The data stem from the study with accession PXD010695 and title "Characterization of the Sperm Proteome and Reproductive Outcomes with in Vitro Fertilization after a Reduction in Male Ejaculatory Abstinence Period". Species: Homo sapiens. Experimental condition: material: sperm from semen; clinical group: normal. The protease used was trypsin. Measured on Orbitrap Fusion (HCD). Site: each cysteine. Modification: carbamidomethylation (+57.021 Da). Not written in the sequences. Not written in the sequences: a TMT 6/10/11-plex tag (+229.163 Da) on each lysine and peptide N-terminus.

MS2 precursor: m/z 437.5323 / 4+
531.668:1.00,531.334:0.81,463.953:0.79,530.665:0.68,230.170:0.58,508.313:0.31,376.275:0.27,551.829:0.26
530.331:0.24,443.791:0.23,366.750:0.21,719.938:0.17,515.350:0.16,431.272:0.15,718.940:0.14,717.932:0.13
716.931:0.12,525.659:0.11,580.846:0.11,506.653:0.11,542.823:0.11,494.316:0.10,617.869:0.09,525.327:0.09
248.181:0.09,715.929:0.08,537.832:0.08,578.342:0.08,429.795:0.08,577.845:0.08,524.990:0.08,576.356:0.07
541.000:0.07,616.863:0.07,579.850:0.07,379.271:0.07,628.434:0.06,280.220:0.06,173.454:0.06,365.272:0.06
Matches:
- KGIEESLRK: 99%
Chemical formula: C69[13C]12H142N17[15N]3O21
Calculated mass: 1746.0972 Da
Intensity explained: 31%
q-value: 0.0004
Species: Homo sapiens
Peak identities: {"230.170": "intact tag", "366.750": "y4^2+", "376.275": "y1", "379.271": "b3^2+", "431.272": "y5^2+", "443.791": "b4^2+", "508.313": "b5^2+", "515.350": "y2-17", "542.823": "b6-18^2+", "551.829": "b6^2+", "580.846": "y8^2+", "628.434": "y3-17"}